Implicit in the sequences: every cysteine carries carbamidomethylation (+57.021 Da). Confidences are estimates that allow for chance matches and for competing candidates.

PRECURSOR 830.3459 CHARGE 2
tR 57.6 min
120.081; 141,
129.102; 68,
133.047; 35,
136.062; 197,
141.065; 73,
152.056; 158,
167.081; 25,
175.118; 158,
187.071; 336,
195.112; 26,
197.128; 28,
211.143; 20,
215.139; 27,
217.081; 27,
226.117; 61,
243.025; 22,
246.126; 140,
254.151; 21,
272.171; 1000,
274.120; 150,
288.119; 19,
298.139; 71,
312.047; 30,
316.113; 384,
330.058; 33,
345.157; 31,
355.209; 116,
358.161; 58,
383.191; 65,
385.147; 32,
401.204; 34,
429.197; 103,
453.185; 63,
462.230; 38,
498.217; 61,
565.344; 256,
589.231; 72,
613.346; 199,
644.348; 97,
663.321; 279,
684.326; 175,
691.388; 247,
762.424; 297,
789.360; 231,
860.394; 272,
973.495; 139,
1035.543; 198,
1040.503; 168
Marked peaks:
175.118: y1
187.071: b2
211.143: PL internal
246.126: IC-CO internal
272.171: y2
274.120: IC internal
288.119: a3
316.113: b3
345.157: CIA internal
355.209: y3-H3PO4
358.161: DEI internal
401.204: a4
429.197: b4
453.185: y3
565.344: y5-H3PO4
589.231: b5
663.321: y5
789.360: y7-H3PO4
860.394: y8-H3PO4
Putative peptide: ADEICIAGS(ph)PLT(ph)PR
Confidence in the match: firm, 99%
Close rivals: n/a
Modified residues: phosphorylation on S9 and phosphorylation on T12
Theoretical neutral mass: 1658.6776 Da
Share of listed intensity explained: 57%
Protein: Retinoblastoma-like protein 2 (RBL2, Q08999)
Position in protein: 631-644
Taxon: Homo sapiens
Stretches of unproven order: A1-D2, I6-S9, P10-L11

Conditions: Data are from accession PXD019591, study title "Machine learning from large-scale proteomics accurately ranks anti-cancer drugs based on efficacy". The sample comes from Homo sapiens. Recorded for this sample: material: cancer cell line. Peptides were generated by digestion with trypsin. The measurements were made on Q Exactive Plus.